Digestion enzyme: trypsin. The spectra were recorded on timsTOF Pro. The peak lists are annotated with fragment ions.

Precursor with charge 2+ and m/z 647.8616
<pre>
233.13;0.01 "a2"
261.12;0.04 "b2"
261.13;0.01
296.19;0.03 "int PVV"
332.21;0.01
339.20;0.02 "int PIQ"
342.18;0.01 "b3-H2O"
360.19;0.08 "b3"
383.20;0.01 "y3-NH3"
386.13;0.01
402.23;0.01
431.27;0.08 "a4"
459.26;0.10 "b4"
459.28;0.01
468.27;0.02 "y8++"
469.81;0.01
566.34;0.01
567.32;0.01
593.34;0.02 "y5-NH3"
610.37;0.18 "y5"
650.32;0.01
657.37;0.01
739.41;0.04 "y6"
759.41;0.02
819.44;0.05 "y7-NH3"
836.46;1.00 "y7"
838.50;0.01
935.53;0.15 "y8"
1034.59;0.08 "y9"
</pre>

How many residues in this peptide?
A total of 11 residues.

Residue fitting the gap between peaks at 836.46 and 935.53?
Difference 99.07, in line with valine (V) (residue mass 99.07).

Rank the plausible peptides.
YPVVPEPIQPR (0.99)

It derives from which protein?
Nidogen-1 (LOC106564832, A0A1S3L701, Salmo salar), residues 337 to 347.

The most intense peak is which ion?
The peak at m/z 836.46 belongs to y7, i.e. the last 7 residues (PEPIQPR), charge 1+.

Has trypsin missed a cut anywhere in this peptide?
The peptide contains none.

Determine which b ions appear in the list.
b2, b3 and b4.